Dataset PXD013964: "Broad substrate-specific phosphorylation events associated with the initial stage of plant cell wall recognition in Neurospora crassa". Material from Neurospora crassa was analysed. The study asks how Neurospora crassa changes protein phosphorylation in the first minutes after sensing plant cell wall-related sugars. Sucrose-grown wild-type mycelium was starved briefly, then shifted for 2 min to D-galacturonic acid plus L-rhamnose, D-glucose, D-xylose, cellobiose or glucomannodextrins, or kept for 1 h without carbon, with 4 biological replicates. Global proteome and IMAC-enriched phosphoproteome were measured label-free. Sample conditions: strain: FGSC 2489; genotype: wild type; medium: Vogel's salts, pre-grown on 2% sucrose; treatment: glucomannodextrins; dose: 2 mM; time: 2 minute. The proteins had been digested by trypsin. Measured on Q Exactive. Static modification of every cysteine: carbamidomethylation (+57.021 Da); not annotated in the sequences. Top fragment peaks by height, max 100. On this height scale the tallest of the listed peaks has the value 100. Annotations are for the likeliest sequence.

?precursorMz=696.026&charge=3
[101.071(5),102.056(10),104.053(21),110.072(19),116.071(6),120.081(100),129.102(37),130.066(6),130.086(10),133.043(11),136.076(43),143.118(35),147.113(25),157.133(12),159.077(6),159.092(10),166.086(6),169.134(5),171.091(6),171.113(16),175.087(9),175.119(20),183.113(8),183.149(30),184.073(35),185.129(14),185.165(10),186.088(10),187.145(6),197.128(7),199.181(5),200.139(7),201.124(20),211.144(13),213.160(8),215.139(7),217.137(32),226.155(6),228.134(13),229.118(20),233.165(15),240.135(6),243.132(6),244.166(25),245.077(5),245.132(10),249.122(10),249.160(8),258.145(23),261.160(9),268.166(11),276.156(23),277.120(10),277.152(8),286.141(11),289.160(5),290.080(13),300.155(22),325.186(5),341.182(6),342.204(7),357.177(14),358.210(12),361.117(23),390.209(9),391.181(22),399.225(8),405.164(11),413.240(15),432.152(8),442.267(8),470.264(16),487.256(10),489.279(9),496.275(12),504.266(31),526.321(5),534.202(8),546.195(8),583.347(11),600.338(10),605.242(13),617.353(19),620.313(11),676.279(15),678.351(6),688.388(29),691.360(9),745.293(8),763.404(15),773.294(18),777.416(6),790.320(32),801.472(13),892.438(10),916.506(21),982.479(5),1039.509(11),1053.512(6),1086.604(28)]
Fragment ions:
147.113 y1 +K
276.156 y2 +E
391.181 y3 +D
504.266 y4 +L
617.353 y5 +I
688.388 y6 +A
801.472 y7 +I
916.506 y8 +D
1086.604 y10 +GI
245.132 b2 +ML
405.164 b3 +C
534.202 b4 +E
605.242 b5 +A
676.279 b6 +A
790.320 b7 +N
129.102 y1-H2O
130.086 y1-NH3
258.145 y2-H2O
130.066 y2-NH3 2+
773.294 b7-NH3
217.137 a2
268.166 int PLG
286.141 int GID
300.155 int DIA
325.186 int NPL
342.204 int IDI
361.117 int CEA
399.225 int LGID
413.240 int IDIA
432.152 int CEAA
496.275 int PLGID
102.056 imm E
104.053 imm M
133.043 imm C(cam)
Best hit: MLCEAANPLGIDIAILDEK
Match confidence: 0.99
Modifications: only the fixed ones
Matched intensity: 41%
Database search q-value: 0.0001
Precursor neutral mass: 2085.056 Da